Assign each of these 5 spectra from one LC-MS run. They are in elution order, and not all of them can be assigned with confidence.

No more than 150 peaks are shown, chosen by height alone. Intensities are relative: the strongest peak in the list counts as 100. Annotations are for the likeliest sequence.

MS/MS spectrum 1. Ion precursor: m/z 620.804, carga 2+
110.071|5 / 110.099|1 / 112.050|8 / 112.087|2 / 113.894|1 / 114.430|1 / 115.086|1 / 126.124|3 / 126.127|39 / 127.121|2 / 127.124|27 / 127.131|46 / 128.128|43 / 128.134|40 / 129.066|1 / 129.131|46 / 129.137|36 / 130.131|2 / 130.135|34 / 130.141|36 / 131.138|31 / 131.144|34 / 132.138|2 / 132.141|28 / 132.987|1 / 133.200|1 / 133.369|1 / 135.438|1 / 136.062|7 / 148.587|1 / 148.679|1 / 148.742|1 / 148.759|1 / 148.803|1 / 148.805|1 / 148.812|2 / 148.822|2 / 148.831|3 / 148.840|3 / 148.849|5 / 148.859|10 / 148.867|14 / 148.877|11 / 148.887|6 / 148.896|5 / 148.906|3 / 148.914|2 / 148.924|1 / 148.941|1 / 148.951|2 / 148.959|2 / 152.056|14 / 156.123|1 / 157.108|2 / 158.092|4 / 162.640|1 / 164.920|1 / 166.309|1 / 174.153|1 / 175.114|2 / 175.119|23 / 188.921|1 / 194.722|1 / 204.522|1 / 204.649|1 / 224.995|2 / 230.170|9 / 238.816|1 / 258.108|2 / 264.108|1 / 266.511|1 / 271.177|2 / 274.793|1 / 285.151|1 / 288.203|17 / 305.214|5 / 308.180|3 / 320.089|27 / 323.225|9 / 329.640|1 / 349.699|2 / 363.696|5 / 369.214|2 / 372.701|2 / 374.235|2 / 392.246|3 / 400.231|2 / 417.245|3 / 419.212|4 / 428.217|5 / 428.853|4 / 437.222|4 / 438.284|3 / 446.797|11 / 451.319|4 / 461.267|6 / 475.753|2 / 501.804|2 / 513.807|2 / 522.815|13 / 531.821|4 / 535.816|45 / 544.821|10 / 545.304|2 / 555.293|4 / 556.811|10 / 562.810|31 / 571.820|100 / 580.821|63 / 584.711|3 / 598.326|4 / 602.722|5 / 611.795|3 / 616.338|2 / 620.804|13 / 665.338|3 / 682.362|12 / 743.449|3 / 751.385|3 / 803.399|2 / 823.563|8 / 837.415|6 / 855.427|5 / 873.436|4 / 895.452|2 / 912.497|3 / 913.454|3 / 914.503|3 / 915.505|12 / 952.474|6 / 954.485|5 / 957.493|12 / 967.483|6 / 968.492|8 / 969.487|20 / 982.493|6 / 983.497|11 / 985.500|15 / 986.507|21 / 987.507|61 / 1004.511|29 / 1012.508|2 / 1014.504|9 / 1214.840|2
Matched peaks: 175.12 = y1 | 288.20 = y2 | 417.25 = y3 | 545.30 = y4 | 682.36 = y5 | 392.25 = b1 | 157.11 = y1-H2O | 158.09 = y1-NH3 | 271.18 = y2-NH3 | 665.34 = y5-NH3 | 751.39 = y6-H3PO4 | 461.27 = b2-H3PO4 | 598.33 = b3-H3PO4 | 363.70 = b4-H3PO4++ | 855.43 = b5-H3PO4 | 428.22 = b5-H3PO4++ | 571.82 = parent-H3PO4++ | 611.80 = parent-H2O++ | 620.80 = parent++ | 110.07 = H immonium | 112.09 = R-NH3 immonium | 305.21 = intact tag | 126.12 = tag reporter | 126.13 = tag reporter | 127.12 = tag reporter | 127.12 = tag reporter | 127.13 = tag reporter | 128.13 = tag reporter | 128.13 = tag reporter | 129.13 = tag reporter | 129.14 = tag reporter | 130.13 = tag reporter | 130.14 = tag reporter | 130.14 = tag reporter | 131.14 = tag reporter | 131.14 = tag reporter | 132.14 = tag reporter | 132.14 = tag reporter
Peptide: [TMTpro]-SS[Phospho]HQELR, 0.90; [TMTpro]-S[Phospho]SHQELR, 0.05
The fragments leave the site open.

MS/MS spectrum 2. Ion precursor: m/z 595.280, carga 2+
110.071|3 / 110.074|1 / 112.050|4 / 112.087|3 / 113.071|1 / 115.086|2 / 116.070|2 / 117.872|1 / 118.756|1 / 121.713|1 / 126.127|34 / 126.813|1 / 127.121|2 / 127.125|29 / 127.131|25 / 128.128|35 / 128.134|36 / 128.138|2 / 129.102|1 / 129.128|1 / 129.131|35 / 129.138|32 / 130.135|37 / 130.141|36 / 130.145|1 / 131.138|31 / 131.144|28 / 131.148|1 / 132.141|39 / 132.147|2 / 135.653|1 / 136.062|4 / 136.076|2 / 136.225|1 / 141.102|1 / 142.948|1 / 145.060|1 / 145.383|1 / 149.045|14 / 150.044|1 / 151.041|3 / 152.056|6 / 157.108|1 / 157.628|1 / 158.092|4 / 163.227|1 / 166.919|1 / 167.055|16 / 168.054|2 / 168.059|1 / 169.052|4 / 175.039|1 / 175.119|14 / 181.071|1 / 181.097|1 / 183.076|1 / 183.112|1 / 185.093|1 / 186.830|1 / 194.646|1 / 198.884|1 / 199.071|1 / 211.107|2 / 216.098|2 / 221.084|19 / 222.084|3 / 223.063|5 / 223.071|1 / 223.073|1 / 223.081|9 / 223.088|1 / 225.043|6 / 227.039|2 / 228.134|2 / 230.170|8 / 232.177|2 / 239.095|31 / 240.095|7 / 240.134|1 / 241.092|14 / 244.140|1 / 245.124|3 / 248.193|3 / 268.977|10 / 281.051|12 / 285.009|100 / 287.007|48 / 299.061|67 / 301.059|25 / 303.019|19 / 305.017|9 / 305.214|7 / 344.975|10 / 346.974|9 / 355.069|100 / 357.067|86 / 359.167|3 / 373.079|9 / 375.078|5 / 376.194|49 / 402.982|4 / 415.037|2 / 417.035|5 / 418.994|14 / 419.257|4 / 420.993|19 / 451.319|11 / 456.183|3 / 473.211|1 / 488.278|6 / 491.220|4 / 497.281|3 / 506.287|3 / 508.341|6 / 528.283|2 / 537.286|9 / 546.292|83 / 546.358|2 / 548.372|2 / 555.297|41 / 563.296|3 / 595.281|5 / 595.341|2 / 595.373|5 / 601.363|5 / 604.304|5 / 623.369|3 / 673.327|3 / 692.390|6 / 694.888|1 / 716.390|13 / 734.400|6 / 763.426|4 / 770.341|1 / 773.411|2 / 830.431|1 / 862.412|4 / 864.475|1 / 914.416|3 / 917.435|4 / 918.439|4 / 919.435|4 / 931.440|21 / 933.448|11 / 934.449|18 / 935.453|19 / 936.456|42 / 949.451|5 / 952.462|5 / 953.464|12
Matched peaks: 175.12 = y1 | 376.19 = y4 | 491.22 = y5 | 604.30 = y6 | 419.26 = b1 | 157.11 = y1-H2O | 158.09 = y1-NH3 | 244.14 = y2-H2O | 245.12 = y2-NH3 | 359.17 = y4-NH3 | 473.21 = y5-H2O | 673.33 = y7-H3PO4 | 488.28 = b2-H3PO4 | 601.36 = b3-H3PO4 | 716.39 = b4-H3PO4 | 773.41 = b5-H3PO4 | 830.43 = b6-H3PO4 | 546.29 = parent-H3PO4++ | 595.28 = parent++ | 112.09 = R-NH3 immonium | 305.21 = intact tag | 126.13 = tag reporter | 127.12 = tag reporter | 127.13 = tag reporter | 127.13 = tag reporter | 128.13 = tag reporter | 128.13 = tag reporter | 128.14 = tag reporter | 129.13 = tag reporter | 129.13 = tag reporter | 129.14 = tag reporter | 130.14 = tag reporter | 130.14 = tag reporter | 130.15 = tag reporter | 131.14 = tag reporter | 131.14 = tag reporter | 131.15 = tag reporter | 132.14 = tag reporter | 132.15 = tag reporter
Peptide: [TMTpro]-NS[Phospho]LDGGSR, 0.99

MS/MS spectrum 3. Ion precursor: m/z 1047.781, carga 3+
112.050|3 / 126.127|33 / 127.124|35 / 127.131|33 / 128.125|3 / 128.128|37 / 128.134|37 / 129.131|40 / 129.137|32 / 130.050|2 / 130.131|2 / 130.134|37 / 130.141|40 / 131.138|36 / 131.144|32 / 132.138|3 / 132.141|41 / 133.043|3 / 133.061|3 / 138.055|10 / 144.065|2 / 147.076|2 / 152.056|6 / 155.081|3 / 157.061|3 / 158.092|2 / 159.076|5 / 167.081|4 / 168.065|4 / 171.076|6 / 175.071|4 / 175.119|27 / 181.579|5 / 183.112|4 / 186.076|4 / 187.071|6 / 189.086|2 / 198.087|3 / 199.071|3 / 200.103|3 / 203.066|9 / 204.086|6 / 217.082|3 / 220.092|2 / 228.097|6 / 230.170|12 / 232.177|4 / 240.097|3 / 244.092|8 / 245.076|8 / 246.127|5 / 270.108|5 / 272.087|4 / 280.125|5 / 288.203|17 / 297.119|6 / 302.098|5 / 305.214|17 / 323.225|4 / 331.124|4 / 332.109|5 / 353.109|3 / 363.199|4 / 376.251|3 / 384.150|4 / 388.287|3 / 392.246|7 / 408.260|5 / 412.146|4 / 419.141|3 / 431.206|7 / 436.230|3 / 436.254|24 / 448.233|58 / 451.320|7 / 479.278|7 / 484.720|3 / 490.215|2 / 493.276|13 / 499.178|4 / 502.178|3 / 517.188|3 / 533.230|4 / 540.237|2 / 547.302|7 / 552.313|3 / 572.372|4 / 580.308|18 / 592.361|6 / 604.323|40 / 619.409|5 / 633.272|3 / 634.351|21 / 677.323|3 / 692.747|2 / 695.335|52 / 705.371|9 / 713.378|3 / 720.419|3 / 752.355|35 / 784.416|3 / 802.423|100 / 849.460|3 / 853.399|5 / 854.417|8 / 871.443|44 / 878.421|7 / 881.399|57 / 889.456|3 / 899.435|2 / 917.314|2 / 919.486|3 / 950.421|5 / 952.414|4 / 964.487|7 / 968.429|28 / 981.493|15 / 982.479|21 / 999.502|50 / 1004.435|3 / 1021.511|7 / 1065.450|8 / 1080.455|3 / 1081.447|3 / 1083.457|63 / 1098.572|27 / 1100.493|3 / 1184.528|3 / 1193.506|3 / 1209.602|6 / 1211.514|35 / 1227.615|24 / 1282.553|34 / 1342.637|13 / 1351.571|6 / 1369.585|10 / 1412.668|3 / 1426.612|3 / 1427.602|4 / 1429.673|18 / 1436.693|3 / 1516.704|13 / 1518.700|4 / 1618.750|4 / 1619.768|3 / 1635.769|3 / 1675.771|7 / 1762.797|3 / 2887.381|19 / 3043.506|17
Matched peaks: 175.12 = y1 | 288.20 = y2 | 448.23 = y3 | 547.30 = y4 | 604.32 = y5 | 705.37 = y6 | 802.42 = y7 | 436.25 = b1 | 493.28 = b2 | 580.31 = b3 | 695.34 = b4 | 752.36 = b5 | 881.40 = b6 | 968.43 = b7 | 1083.46 = b8 | 1211.51 = b9 | 1282.55 = b10 | 1369.59 = b11 | 1426.61 = b12 | 158.09 = y1-NH3 | 431.21 = y3-NH3 | 784.42 = y7-H2O | 871.44 = y8-H3PO4 | 436.23 = y8-H3PO4++ | 999.50 = y9-H3PO4 | 1080.46 = y9-NH3 | 540.24 = y9-H2O++ | 1098.57 = y10-H3PO4 | 1227.62 = y11-H3PO4 | 1342.64 = y12-H3PO4 | 1429.67 = y13-H3PO4 | 1516.70 = y14-H3PO4 | 677.32 = b4-H2O | 950.42 = b7-H2O | 1065.45 = b8-H2O | 1193.51 = b9-H2O | 1351.57 = b11-H2O | 408.26 = a1 | 552.31 = a3 | 853.40 = a6 | 147.08 = SS-CO internal | 157.06 = SS-H2O internal | 159.08 = AS internal | 171.08 = TS-H2O internal | 175.07 = SS internal | 187.07 = GE internal | 189.09 = TS internal | 199.07 = ES-H2O internal | 200.10 = QA internal | 203.07 = SD internal | 217.08 = ES internal | 244.09 = DQ internal | 245.08 = DE internal | 302.10 = DGE internal | 331.12 = SDQ internal | 332.11 = ESD internal | 419.14 = SSDE internal | 133.04 = C(cam) immonium | 305.21 = intact tag | 126.13 = tag reporter | 127.12 = tag reporter | 127.13 = tag reporter | 128.13 = tag reporter | 128.13 = tag reporter | 128.13 = tag reporter | 129.13 = tag reporter | 129.14 = tag reporter | 130.13 = tag reporter | 130.13 = tag reporter | 130.14 = tag reporter | 131.14 = tag reporter | 131.14 = tag reporter | 132.14 = tag reporter | 132.14 = tag reporter
Peptide: [TMTpro]-MGSDGESDQASGTSSDEVQS[Phospho]PTGVC[Carbamidomethyl]LR, 0.99

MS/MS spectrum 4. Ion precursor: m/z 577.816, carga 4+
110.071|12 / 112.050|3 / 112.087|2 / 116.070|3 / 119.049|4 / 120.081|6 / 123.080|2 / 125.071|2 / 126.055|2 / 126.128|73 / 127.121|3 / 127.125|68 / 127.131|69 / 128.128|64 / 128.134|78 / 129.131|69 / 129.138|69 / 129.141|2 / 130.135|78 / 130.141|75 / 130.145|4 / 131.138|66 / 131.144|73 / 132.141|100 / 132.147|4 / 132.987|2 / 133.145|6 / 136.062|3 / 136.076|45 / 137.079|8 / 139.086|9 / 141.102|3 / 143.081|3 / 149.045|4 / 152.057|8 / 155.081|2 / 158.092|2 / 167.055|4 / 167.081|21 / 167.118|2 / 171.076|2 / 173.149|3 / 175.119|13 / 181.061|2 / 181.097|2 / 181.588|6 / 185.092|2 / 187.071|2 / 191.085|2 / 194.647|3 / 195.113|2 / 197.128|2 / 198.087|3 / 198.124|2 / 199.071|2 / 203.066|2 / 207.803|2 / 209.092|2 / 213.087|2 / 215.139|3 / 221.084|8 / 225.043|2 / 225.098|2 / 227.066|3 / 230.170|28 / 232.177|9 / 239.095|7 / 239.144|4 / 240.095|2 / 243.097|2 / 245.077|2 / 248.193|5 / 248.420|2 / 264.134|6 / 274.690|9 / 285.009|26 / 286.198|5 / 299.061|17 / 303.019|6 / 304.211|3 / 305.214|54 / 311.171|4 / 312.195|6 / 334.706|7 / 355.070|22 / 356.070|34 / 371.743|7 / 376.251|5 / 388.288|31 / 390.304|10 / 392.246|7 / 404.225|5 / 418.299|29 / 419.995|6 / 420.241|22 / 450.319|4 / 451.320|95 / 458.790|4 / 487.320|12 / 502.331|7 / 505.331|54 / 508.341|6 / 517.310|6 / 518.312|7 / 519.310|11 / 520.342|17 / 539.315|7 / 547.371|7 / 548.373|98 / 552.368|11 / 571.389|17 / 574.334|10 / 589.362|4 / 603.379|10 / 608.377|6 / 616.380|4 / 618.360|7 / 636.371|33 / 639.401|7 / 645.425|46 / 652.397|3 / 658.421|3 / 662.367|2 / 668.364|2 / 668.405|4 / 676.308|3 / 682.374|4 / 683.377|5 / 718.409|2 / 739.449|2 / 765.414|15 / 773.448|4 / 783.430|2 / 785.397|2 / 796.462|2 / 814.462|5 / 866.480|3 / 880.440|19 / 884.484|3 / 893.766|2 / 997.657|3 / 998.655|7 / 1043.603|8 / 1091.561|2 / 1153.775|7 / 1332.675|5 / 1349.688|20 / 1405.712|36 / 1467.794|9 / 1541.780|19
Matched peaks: 451.32 = y1 | 548.37 = y2 | 274.69 = y2++ | 645.43 = y3 | 371.74 = y4++ | 418.30 = b1 | 505.33 = b2 | 636.37 = b3 | 765.41 = b4 | 880.44 = b5 | 487.32 = b2-H2O | 618.36 = b3-H2O | 783.43 = b9-H3PO4++ | 390.30 = a1 | 608.38 = a3 | 305.21 = intact tag | 126.13 = tag reporter | 127.12 = tag reporter | 127.13 = tag reporter | 127.13 = tag reporter | 128.13 = tag reporter | 128.13 = tag reporter | 129.13 = tag reporter | 129.14 = tag reporter | 129.14 = tag reporter | 130.14 = tag reporter | 130.14 = tag reporter | 130.15 = tag reporter | 131.14 = tag reporter | 131.14 = tag reporter | 132.14 = tag reporter | 132.15 = tag reporter | 133.15 = tag reporter
Peptide: [TMTpro]-LSMEDSK[TMTpro]S[Phospho]PPPK[TMTpro], 0.90; [TMTpro]-LSMEDS[Phospho]K[TMTpro]SPPPK[TMTpro], 0.10
The fragments leave the site open.

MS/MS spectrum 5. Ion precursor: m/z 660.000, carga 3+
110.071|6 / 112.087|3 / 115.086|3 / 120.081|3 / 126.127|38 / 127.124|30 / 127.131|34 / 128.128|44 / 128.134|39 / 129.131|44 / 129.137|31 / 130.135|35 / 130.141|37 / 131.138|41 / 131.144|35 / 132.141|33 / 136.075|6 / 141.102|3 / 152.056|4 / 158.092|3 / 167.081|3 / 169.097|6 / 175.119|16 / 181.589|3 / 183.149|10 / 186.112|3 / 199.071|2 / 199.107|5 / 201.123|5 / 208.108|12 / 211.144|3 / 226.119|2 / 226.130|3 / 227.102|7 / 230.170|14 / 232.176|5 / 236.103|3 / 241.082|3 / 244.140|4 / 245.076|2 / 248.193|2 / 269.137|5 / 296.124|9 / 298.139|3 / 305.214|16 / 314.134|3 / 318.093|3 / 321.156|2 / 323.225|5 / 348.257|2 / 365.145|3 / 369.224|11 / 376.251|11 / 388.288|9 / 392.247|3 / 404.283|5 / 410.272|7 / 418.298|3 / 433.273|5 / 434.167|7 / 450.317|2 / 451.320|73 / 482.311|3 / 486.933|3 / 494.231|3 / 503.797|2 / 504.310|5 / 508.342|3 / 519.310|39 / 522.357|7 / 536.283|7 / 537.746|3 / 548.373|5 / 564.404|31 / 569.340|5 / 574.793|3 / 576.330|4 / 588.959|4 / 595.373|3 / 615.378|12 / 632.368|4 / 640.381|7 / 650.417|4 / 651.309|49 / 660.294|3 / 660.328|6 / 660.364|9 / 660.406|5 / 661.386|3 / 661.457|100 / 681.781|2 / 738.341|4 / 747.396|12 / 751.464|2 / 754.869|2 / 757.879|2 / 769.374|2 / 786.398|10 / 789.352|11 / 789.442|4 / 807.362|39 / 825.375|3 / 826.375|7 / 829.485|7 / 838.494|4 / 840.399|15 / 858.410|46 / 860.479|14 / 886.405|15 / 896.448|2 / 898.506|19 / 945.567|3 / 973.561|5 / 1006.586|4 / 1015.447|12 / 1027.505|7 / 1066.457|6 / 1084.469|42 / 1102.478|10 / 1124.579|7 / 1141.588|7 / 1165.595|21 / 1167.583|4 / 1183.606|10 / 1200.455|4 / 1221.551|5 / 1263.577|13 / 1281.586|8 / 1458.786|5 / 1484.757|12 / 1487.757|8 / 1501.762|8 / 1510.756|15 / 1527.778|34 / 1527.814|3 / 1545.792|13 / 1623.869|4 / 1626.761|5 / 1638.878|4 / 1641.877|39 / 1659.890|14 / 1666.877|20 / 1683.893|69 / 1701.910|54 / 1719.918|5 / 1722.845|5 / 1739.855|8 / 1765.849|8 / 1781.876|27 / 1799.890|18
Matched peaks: 451.32 = y1 | 564.40 = y2 | 376.25 = b1 | 536.28 = b2 | 651.31 = b3 | 738.34 = b4 | 807.36 = b5-H3PO4 | 1200.46 = b8-H2O | 348.26 = a1 | 305.21 = intact tag | 126.13 = tag reporter | 127.12 = tag reporter | 127.13 = tag reporter | 128.13 = tag reporter | 128.13 = tag reporter | 129.13 = tag reporter | 129.14 = tag reporter | 130.14 = tag reporter | 130.14 = tag reporter | 131.14 = tag reporter | 131.14 = tag reporter | 132.14 = tag reporter
Peptide: [TMTpro]-AC[Carbamidomethyl]DSS[Phospho]PESVPLK[TMTpro], 0.70; [TMTpro]-AC[Carbamidomethyl]DSSPES[Phospho]VPLK[TMTpro], 0.25
The fragments leave the site open.

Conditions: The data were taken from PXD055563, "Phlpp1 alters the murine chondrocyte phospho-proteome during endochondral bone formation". The biological material was derived from Mus musculus. The sample: material: chondrocytes; extract: phosphopeptide enriched (Fe-NTA); fraction: 05. Digestion of the proteins employed trypsin. The instrument used was Orbitrap Fusion Lumos.